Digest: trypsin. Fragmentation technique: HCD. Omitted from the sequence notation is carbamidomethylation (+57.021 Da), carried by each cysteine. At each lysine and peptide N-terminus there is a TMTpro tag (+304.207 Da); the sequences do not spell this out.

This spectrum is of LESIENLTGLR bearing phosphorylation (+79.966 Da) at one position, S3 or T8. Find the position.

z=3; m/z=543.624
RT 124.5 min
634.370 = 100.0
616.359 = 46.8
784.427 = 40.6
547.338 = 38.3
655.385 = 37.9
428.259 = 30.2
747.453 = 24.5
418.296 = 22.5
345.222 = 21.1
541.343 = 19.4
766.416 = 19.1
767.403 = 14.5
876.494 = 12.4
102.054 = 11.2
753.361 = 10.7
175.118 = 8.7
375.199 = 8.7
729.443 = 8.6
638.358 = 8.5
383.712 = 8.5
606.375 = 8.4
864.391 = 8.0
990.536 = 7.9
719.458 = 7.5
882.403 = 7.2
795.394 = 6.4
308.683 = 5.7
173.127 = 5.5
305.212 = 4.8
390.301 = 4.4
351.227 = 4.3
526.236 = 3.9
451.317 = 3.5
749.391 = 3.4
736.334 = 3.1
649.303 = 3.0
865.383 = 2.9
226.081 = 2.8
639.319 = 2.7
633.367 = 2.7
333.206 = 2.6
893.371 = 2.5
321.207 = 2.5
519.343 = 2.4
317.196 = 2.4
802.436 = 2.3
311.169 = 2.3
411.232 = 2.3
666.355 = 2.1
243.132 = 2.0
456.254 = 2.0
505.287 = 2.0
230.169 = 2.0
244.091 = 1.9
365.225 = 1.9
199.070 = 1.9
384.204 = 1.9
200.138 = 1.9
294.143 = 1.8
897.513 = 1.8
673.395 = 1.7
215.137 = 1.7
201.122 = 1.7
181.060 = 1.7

On the basis of b3 at 634.370, b4 at 747.453 and b5 at 876.494, the site that fits is T8, not S3. The location is T8: LESIENLT[Phospho]GLR.

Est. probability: 0.99
Fragment assignments: 175.118 -> y1 | 345.222 -> y3 | 526.236 -> y4 | 639.319 -> y5 | 753.361 -> y6 | 882.403 -> y7 | 418.296 -> b1 | 547.338 -> b2 | 634.370 -> b3 | 747.453 -> b4 | 876.494 -> b5 | 990.536 -> b6 | 428.259 -> y4-H3PO4 | 541.343 -> y5-H3PO4 | 655.385 -> y6-H3PO4 | 736.334 -> y6-NH3 | 784.427 -> y7-H3PO4 | 864.391 -> y7-H2O | 865.383 -> y7-NH3 | 897.513 -> y8-H3PO4 | 616.359 -> b3-H2O | 729.443 -> b4-H2O | 390.301 -> a1 | 519.343 -> a2 | 606.375 -> a3 | 719.458 -> a4 | 173.127 -> internal SI-CO | 201.122 -> internal SI | 215.137 -> internal IE-CO | 226.081 -> internal EN-H2O | 243.132 -> internal IE | 244.091 -> internal EN | 102.054 -> imm(E) | 305.212 -> intact tag